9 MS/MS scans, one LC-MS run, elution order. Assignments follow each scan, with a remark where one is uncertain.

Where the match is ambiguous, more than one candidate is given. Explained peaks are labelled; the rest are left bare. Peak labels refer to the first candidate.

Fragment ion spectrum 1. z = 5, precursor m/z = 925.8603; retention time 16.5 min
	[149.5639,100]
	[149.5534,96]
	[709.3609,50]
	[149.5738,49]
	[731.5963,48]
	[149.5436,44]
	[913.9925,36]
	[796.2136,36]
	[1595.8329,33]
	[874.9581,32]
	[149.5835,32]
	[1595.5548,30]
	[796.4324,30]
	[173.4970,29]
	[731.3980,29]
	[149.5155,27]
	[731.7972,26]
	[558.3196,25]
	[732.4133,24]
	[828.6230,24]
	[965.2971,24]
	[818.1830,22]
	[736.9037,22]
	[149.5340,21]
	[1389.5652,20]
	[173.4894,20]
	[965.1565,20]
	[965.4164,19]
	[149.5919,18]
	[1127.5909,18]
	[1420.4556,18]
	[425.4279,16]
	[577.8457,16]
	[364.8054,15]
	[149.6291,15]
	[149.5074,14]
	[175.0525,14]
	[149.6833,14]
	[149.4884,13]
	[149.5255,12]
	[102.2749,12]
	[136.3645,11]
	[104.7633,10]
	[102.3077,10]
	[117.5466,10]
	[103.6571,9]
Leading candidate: unknown

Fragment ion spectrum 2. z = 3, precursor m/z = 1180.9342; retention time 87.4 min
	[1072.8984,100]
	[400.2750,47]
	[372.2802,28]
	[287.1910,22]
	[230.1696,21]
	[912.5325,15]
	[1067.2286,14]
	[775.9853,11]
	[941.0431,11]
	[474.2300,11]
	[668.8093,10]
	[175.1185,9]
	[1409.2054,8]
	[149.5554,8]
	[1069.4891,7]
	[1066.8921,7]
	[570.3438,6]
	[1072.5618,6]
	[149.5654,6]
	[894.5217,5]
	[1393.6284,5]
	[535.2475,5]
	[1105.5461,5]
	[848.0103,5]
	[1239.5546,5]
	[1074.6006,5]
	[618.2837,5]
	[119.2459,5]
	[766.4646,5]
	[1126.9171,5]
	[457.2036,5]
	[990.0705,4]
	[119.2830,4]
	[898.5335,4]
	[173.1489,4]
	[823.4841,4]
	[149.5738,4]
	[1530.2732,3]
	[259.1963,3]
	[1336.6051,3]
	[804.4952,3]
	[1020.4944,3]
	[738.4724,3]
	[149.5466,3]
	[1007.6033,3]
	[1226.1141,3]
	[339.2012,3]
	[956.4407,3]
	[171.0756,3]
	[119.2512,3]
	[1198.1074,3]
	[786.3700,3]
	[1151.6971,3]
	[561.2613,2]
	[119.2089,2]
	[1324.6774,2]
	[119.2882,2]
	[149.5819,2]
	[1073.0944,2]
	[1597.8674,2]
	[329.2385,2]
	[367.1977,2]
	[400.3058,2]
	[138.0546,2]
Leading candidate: unassigned

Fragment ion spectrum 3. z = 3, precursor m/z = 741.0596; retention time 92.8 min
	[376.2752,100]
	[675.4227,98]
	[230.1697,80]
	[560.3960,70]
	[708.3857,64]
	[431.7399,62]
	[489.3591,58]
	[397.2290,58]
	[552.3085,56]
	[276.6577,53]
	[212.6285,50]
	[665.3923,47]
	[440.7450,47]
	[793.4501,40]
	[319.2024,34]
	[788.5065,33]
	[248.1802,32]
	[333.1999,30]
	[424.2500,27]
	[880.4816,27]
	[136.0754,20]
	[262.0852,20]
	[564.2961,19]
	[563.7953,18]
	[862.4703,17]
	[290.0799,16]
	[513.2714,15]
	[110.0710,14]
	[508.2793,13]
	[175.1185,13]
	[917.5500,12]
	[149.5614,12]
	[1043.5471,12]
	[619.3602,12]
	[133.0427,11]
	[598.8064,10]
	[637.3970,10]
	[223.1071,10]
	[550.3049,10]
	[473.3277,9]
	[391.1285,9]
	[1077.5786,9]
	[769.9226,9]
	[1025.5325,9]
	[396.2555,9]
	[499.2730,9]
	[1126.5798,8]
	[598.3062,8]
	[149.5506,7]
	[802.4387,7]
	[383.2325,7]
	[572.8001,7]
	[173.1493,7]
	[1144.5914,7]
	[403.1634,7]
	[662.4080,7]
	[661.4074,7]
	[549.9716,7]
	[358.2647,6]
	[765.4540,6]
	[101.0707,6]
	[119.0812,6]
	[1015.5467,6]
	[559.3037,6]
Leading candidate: none found

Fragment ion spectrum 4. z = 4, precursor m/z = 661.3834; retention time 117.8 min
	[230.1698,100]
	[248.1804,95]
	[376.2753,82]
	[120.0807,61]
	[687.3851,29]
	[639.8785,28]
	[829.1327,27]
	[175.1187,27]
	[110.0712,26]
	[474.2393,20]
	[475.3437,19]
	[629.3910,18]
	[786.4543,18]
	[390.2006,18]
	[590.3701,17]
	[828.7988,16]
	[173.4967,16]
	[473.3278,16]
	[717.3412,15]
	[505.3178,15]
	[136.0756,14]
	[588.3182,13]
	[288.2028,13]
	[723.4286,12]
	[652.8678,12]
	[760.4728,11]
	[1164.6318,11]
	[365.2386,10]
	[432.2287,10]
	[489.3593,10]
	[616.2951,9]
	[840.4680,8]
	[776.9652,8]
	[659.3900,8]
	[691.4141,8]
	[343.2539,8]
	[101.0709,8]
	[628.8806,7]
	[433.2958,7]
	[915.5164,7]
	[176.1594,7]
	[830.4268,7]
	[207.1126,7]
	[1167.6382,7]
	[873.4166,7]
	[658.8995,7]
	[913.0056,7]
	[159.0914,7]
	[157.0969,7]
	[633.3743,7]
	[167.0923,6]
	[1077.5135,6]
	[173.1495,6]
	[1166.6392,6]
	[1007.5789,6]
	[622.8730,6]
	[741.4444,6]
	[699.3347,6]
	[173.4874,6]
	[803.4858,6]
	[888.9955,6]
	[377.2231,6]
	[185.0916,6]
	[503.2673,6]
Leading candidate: no peptide assigned

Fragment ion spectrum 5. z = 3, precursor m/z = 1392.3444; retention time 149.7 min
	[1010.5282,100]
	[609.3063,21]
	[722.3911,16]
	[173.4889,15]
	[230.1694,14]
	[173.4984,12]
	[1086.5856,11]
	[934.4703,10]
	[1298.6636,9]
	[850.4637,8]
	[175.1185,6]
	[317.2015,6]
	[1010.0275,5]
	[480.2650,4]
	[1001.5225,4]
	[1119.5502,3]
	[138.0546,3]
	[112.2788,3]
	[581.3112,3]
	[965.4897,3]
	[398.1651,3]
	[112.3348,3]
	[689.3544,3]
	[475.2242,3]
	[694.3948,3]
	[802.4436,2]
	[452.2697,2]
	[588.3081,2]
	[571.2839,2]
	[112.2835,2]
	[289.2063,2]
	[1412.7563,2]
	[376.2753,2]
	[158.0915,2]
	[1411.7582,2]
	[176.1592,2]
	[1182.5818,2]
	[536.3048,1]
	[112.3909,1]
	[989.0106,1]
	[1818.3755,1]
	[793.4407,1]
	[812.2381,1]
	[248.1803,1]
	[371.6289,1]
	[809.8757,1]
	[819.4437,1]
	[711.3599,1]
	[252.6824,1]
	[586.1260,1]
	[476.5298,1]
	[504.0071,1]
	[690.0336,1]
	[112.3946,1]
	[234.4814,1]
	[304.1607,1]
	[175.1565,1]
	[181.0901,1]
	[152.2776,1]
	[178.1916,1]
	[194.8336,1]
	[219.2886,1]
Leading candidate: unassigned

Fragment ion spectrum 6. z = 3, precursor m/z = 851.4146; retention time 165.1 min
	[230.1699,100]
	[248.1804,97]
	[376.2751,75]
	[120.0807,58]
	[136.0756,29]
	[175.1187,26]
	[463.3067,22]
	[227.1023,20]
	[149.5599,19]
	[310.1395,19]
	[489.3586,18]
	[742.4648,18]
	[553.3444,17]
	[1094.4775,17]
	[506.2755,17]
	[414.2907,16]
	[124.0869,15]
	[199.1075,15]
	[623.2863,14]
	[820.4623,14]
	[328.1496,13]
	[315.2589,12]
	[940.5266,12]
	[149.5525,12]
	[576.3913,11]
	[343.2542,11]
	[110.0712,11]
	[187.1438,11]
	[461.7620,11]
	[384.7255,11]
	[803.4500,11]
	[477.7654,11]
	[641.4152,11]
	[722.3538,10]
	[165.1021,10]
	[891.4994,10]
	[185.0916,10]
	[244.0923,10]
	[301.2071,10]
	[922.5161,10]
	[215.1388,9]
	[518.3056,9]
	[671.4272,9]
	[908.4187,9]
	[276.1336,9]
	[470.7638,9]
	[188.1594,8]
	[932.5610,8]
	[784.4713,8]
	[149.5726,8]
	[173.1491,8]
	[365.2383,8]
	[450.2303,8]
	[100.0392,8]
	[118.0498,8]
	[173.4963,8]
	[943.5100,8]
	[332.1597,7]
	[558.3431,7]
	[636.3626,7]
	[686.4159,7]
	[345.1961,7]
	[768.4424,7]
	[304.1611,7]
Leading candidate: no confident match

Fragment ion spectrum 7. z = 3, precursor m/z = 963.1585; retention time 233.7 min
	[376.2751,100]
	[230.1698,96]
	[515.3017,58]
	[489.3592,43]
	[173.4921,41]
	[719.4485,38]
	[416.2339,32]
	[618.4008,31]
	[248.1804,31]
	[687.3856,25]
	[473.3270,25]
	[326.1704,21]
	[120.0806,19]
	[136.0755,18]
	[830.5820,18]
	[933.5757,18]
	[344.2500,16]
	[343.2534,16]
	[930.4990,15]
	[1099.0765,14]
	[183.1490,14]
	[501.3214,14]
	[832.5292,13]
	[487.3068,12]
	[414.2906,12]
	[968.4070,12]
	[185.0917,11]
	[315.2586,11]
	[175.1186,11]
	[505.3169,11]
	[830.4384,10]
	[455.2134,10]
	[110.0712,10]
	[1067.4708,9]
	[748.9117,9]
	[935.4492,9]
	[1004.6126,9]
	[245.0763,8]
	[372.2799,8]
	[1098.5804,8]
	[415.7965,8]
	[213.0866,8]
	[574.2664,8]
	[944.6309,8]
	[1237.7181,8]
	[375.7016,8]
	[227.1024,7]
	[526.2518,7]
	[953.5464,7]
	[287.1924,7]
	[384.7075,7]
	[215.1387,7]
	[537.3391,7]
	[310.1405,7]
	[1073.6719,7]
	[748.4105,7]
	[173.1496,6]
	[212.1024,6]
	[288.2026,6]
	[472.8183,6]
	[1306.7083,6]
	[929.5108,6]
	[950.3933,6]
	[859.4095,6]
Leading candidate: unknown

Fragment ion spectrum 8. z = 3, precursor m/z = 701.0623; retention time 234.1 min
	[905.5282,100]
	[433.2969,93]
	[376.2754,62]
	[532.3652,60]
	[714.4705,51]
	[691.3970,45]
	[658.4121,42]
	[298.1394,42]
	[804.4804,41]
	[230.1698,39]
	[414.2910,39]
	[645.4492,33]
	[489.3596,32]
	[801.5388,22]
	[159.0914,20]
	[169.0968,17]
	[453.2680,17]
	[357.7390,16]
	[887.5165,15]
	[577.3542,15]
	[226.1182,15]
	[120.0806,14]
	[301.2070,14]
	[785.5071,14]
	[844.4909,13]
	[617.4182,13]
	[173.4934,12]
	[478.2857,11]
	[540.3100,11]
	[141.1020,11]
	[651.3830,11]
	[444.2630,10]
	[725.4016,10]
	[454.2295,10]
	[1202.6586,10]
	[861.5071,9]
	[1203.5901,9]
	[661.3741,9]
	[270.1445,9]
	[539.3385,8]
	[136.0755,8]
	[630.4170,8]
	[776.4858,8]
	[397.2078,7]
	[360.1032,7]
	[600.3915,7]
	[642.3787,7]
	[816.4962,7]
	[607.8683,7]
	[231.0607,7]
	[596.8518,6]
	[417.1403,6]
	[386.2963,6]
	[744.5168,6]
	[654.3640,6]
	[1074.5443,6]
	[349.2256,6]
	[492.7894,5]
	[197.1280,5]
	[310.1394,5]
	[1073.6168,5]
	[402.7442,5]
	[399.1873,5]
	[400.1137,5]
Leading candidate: no peptide assigned

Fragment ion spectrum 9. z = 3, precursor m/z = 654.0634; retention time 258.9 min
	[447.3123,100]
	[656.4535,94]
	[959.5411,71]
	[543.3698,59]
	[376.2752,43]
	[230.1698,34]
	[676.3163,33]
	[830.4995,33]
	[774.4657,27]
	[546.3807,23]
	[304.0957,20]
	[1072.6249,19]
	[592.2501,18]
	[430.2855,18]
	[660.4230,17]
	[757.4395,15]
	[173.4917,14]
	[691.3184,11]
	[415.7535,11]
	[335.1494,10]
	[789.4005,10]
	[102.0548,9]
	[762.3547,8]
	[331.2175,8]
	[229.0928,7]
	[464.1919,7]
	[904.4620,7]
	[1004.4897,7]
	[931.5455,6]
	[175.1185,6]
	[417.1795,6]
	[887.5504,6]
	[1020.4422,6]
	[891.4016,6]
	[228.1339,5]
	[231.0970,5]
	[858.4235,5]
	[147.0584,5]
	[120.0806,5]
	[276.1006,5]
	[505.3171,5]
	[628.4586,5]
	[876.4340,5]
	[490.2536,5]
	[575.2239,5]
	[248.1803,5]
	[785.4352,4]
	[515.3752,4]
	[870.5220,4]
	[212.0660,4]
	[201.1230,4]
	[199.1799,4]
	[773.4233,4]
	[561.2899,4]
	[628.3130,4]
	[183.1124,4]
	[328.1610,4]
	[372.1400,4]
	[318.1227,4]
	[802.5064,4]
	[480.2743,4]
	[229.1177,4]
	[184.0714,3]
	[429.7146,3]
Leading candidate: unknown

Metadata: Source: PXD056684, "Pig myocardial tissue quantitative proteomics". The origin of the sample is Sus scrofa domesticus. Sample details: strain: Large White; material: myocardial tissue. The protease used was trypsin. Acquisition: HCD on Orbitrap Fusion.